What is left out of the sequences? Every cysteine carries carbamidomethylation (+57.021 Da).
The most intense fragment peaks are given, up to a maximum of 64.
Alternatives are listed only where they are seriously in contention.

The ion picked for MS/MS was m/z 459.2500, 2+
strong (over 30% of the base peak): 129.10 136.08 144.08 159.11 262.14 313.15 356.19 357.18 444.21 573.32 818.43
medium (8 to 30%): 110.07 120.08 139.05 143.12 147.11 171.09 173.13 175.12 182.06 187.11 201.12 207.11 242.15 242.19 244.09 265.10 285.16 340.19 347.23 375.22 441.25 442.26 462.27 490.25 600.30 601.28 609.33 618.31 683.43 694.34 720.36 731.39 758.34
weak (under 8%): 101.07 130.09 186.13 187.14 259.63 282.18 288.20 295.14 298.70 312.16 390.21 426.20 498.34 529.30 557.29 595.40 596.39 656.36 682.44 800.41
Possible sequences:
- VSLQDIKD (99%)
Modifications: none
Elemental formula: C39H68N10O15
Calculated mass: 916.4866 Da
Precursor error: -1.2 ppm
Share of listed intensity explained: 33%
Bonds covered: 6 of 7
Protein: Cytochrome b-c1 complex subunit 2, mitochondrial (QCR2, P07257)
Species: Saccharomyces cerevisiae
Neutral mass: 916.485 Da
Ions assigned:
| m/z | ion |
|---|---|
| 818.43 | y(7) |
| 262.14 | y(2) |
| 357.18 | LQD internal |
| 159.11 | a(2) |
| 444.21 | SLQD internal |
| 187.11 | b(2) |
| 731.39 | y(6) |
| 490.25 | y(4) |
| 601.28 | y(5)-NH3 |
| 618.31 | y(5) |
| 375.22 | y(3) |
| 600.30 | y(5)-H2O |
| 282.18 | b(3)-H2O |
| 800.41 | y(7)-H2O |
| 101.07 | Q immonium |
| 656.36 | b(6) |

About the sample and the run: Sample from Saccharomyces cerevisiae. The enzyme used for digestion was trypsin. Spectra were acquired on Orbitrap Exploris 480.